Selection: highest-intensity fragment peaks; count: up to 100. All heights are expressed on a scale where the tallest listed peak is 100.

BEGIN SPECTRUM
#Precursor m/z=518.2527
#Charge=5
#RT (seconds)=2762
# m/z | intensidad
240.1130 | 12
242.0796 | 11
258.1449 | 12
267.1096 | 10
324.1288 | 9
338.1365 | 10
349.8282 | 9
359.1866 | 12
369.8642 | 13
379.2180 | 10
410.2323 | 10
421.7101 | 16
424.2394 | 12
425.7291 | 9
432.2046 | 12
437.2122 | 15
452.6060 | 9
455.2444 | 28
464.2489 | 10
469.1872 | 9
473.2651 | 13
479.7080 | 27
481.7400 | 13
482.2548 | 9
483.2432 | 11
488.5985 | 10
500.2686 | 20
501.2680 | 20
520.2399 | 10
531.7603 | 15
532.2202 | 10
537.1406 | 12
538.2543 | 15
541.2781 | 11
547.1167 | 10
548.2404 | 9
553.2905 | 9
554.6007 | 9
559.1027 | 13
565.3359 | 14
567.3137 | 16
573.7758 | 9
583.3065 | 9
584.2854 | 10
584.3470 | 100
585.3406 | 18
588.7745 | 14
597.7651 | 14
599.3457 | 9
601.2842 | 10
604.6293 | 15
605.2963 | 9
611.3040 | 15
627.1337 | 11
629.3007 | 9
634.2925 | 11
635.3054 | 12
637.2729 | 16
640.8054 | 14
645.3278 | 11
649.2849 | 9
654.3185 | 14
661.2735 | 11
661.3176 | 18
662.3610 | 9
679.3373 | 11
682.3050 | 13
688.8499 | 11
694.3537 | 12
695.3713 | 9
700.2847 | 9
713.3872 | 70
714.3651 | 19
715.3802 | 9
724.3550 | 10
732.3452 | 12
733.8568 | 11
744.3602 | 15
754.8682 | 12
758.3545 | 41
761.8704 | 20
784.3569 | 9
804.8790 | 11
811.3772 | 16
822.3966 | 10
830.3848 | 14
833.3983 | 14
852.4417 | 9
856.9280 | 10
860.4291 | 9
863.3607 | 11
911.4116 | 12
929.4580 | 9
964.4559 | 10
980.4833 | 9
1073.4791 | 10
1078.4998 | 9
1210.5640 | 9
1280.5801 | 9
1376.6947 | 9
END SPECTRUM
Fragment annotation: 584.3470 = y5 | 713.3872 = y6 +E | 425.7291 = y7(2+) +H | 605.2963 = y10(2+) +ETE | 640.8054 = y11(2+) +A | 761.8704 = y13(2+) +EL | 258.1449 = b2 +KE | 500.2686 = b4 +EL | 629.3007 = b5 +E | 758.3545 = b6 +E | 654.3185 = b11(2+) | 804.8790 = b14(2+) +AET | 567.3137 = y5-NH3 | 695.3713 = y6-H2O | 481.7400 = y8-NH3(2+) | 531.7603 = y9-H2O(2+) | 1376.6947 = y12-NH3 | 688.8499 = y12-NH3(2+) | 856.9280 = y15-H2O(2+) | 482.2548 = b4-H2O | 483.2432 = b4-NH3 | 611.3040 = b5-H2O | 911.4116 = b8-NH3 | 588.7745 = b10-H2O(2+) | 645.3278 = b11-H2O(2+) | 359.1866 = a3 | 437.2122 = int. EVAH
Best match: KEELEEVAHELAETEHENT(-18.01)VLR
Probability correct: 35%
Other contenders: another sequence or form [65%]
Observed mass: 2586.227 Da

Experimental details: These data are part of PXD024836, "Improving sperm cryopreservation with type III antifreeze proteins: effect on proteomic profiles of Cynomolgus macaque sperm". Sample conditions: organism: Macaca fascicularis; material: sperm. Proteolytic enzyme: trypsin. Instrument for these spectra: timsTOF Pro.